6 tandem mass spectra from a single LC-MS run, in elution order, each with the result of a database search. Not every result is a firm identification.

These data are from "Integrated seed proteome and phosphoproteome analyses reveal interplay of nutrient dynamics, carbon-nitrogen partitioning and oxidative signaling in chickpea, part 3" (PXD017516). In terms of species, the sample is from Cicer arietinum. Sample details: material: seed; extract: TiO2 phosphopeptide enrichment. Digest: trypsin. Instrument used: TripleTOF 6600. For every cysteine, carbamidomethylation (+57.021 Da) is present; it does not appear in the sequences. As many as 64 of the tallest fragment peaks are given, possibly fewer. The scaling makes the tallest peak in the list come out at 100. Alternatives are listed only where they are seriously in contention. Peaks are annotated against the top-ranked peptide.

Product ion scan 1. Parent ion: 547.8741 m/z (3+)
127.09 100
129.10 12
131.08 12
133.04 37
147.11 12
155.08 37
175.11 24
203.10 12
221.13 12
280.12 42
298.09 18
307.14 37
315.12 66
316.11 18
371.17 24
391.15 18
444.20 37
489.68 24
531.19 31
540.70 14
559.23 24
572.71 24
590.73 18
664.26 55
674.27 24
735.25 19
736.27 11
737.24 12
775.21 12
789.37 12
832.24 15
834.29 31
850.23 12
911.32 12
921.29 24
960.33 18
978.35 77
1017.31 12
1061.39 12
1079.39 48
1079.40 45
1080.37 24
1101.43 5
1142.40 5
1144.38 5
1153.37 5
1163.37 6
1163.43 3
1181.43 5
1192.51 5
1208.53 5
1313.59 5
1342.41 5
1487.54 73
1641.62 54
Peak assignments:
| m/z | ion |
|---|---|
| 127.09 | a2 |
| 978.35 | y8 |
| 1487.54 | y12 |
| 315.12 | b3 |
| 664.26 | y11^2+ |
| 1641.62 | parent |
| 1079.39 | y9 |
| 280.12 | y4^2+ |
| 133.04 | imm. C(cam) |
| 155.08 | b2 |
| 307.14 | y2 |
| 444.20 | y3 |
| 531.19 | y9-H2O^2+ |
| 834.29 | y6 |
| 489.68 | y8^2+ |
| 559.23 | y4 |
| 735.25 | y12-H2O^2+ |
| 960.33 | y8-H2O |
| 129.10 | y1-H2O |
| 147.11 | y1 |
| 203.10 | internal-TT |
| 1061.39 | y9-H2O |
| 1163.43 | y10-NH3 |
Peptide: GPCFTTGSCDDHCK (secure)
Calculated monoisotopic mass: 1640.6018 Da

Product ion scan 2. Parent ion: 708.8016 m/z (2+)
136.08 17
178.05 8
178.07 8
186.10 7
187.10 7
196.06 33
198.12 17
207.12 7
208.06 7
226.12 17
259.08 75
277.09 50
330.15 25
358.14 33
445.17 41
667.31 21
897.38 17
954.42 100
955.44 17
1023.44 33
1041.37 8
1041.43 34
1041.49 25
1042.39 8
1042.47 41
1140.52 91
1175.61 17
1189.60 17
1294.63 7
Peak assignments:
| m/z | ion |
|---|---|
| 954.42 | y8 |
| 1140.52 | y10 |
| 259.08 | b2-H2O |
| 277.09 | b2 |
| 445.17 | b4-H2O |
| 1041.43 | y9 |
| 358.14 | b3-H2O |
| 1023.44 | y9-H2O |
| 667.31 | y5 |
| 136.08 | imm. Y |
| 897.38 | y7 |
Peptide: EM(ox)VSGTEEEYAR (probable)
Calculated monoisotopic mass: 1415.5875 Da

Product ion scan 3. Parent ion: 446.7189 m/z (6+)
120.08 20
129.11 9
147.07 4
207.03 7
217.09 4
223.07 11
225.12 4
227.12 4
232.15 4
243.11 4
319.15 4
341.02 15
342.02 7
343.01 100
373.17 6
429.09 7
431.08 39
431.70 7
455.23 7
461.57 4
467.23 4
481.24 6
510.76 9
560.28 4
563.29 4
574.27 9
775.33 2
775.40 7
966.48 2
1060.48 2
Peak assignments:
| m/z | ion |
|---|---|
| 120.08 | imm. F |
| 574.27 | b11^2+ |
| 431.70 | b8^2+ |
| 373.17 | b3 |
| 481.24 | b9^2+ |
| 563.29 | y10^2+ |
Peptide: DKEPPHGTVDAFQQNEINKDHAGK (uncertain)

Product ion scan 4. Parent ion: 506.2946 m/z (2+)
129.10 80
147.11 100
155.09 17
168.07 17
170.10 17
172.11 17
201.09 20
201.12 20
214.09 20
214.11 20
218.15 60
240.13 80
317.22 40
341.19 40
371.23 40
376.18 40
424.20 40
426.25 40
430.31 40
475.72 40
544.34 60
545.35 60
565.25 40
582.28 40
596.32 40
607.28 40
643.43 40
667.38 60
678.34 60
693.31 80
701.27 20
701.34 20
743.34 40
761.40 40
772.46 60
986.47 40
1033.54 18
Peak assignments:
| m/z | ion |
|---|---|
| 147.11 | y1 |
| 240.13 | b2 |
| 218.15 | y2 |
| 544.34 | y5 |
| 678.34 | b6-NH3 |
| 772.46 | y7 |
| 317.22 | y3 |
| 341.19 | a3 |
| 430.31 | y4 |
| 565.25 | b5-NH3 |
| 582.28 | b5 |
| 643.43 | y6 |
| 201.12 | y2-NH3 |
Peptide: (pyro)-QKEVNIVAK (secure)
Calculated monoisotopic mass: 1010.5760 Da

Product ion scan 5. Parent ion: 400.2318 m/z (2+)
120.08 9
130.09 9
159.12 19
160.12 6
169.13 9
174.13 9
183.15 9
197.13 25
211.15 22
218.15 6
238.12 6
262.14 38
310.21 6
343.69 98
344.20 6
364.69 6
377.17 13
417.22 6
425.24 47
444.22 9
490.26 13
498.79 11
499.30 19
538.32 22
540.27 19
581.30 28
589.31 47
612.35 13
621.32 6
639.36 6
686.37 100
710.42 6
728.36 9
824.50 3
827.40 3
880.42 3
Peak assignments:
| m/z | ion |
|---|---|
| 686.37 | y6 |
| 343.69 | y6^2+ |
| 589.31 | y5 |
| 262.14 | y2 |
| 197.13 | internal-PV |
| 211.15 | b2 |
| 538.32 | b5 |
| 377.17 | y3 |
| 490.26 | y4 |
| 183.15 | a2 |
| 310.21 | b3 |
Peptide: IPVIDDK (secure)
Calculated monoisotopic mass: 798.4487 Da

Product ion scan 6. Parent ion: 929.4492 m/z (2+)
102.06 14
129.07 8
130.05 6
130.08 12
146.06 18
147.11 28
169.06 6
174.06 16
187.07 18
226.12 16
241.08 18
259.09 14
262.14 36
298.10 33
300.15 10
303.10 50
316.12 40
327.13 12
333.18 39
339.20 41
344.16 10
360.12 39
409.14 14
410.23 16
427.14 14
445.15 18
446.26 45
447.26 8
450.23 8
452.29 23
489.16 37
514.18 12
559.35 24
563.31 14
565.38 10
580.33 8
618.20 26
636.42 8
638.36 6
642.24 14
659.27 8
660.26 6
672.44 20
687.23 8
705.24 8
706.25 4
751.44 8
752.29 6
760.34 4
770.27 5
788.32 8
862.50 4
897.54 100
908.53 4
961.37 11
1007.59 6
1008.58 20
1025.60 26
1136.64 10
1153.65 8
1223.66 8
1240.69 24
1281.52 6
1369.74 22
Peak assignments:
| m/z | ion |
|---|---|
| 897.54 | y8 |
| 303.10 | b2 |
| 446.26 | y4 |
| 339.20 | internal-PQL |
| 316.12 | internal-EGE |
| 360.12 | b3 |
| 333.18 | y3 |
| 489.16 | b4 |
| 262.14 | y2 |
| 298.10 | internal-EGE-H2O |
| 147.11 | y1 |
| 1025.60 | y9 |
| 618.20 | b5 |
| 559.35 | y5 |
| 1240.69 | y11 |
| 1369.74 | y12 |
| 672.44 | y6 |
| 1008.58 | y9-NH3 |
| 146.06 | a1 |
| 187.07 | internal-EG |
| 241.08 | internal-EE-H2O |
| 445.15 | internal-EGEE |
| 174.06 | b1 |
| 102.06 | imm. E |
| 259.09 | internal-EE |
| 130.08 | y1-NH3 |
| 961.37 | b8 |
| 1136.64 | y10-NH3 |
| 300.15 | internal-LAD |
| 344.16 | internal-SQQ |
| 687.23 | b6-H2O |
| 705.24 | b6 |
| 1153.65 | y10 |
| 1223.66 | y11-NH3 |
| 169.06 | internal-EG-H2O |
| 1007.59 | y9-H2O |
| 1281.52 | b11-H2O |
Peptide: (ac)-MEGEESQQPQLILADK (secure)
Calculated monoisotopic mass: 1856.8826 Da